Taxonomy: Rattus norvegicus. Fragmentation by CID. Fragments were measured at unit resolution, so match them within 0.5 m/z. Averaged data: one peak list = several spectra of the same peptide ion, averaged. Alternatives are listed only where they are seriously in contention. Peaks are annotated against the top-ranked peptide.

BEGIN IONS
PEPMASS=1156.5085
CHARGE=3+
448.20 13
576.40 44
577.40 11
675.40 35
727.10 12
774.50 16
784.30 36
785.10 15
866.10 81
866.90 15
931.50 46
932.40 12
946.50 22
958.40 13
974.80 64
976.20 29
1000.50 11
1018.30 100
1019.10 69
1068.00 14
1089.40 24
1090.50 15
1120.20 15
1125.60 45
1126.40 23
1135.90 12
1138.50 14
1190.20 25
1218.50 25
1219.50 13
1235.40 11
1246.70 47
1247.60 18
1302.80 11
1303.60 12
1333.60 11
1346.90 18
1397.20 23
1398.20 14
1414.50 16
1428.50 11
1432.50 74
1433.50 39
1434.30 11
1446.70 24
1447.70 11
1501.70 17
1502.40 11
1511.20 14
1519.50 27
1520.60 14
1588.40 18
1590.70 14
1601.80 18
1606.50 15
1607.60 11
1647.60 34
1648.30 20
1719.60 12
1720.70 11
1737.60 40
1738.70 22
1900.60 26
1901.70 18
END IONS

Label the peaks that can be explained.
- 448.20: y3
- 576.40: y4
- 774.50: y6
- 946.50: y8
- 1235.40: y10
- 784.30: y13^2
- 866.10: y14^2
- 931.50: y15^2
- 974.80: y16^2
- 1018.30: y17^2
- 1068.00: y18^2
- 1125.60: y19^2
- 1190.20: y20^2
- 1246.70: y21^2
- 1302.80: y22^2
- 1346.90: y23^2
- 1511.20: y26^2
- 976.20: b9
- 1089.40: b10
- 1218.50: b11
- 1333.60: b12
- 1432.50: b13
- 1519.50: b14
- 1606.50: b15
- 1737.60: b16
- 1900.60: b17
- 1446.70: b26^2
- 1590.70: b28^2
- 1647.60: b29^2
- 958.40: b9-H2O
- 1414.50: b13-H2O
- 1719.60: b16-H2O
- 675.40: y5 or b6
- 1397.20: y24^2 or b25^2
- 1501.70: b27-H2O^2 or b14-H2O
- 577.40: y4 M+1
- 1090.50: b10 M+1
- 1219.50: b11 M+1
- 1433.50: b13 M+1
- 1520.60: b14 M+1
- 1607.60: b15 M+1
- 1720.70: b16-H2O M+1
- 1738.70: b16 M+1
- 1901.70: b17 M+1

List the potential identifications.
IGFEDLTSLLEDVSSMYDGC[Carbamidomethyl]C[Carbamidomethyl]EGDVVQC[Carbamidomethyl]IR - almost certain, 99%

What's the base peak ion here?
At m/z 1018.30 the ion is y17^2, which denotes the last 17 residues (SSMYDGCCEGDVVQCIR), charge 2+.

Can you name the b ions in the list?
b9, b10, b11, b12, b13, b14, b15, b16, b17, b26, b28 and b29.

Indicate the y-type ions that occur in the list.
y3, y4, y6, y8, y10, y13, y14, y15, y16, y17, y18, y19, y20, y21, y22, y23 and y26.

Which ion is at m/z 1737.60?
At m/z 1737.60: b16, corresponding to the first 16 residues (IGFEDLTSLLEDVSSM), charge 1+.